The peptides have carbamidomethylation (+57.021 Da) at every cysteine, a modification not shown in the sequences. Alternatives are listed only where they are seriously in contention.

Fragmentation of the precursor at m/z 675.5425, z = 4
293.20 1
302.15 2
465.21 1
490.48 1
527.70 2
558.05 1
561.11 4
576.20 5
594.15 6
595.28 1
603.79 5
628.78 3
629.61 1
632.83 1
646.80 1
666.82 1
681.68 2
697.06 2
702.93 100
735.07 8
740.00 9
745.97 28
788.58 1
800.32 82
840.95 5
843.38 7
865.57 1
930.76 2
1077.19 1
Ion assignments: 561.11 -> y14^3+ | 576.20 -> b5-18 | 594.15 -> b5 | 595.28 -> b5 13C | 603.79 -> y15^3+ | 628.78 -> y10^2+ | 702.93 -> y18^3+ | 735.07 -> y12^2+ | 740.00 -> y19-18^3+ | 745.97 -> y19^3+ | 800.32 -> y20^3+ | 840.95 -> y14^2+ | 843.38 -> y21^3+
Leading candidate: DGEYEPAEKPDPDTDYM[+15.9949]RAQEAR
How sure: 90%
PTMs: oxidation on M17
Theoretical neutral mass: 2698.1453 Da
Share of listed intensity explained: 93%
Cleavages seen: 8 of 22
Observed mass: 2698.141 Da

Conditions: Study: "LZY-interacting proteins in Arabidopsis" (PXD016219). The sample comes from Arabidopsis thaliana. The study seeks proteins that interact with LAZY1-LIKE (LZY) proteins, which control the gravitropic set point angle of Arabidopsis roots. GFP-tagged LZY2 and LZY3, or GFP alone as a control, were immunoprecipitated from transgenic seedlings and the co-purified proteins were identified by LC-MS/MS. Sample conditions: material: whole seedlings; time: 2 weeks old; extract: anti-GFP immunoprecipitate. Protein digestion was performed with trypsin. The mass spectrometer was LTQ Orbitrap. Fragments were measured at unit resolution, so match them within 0.5 m/z.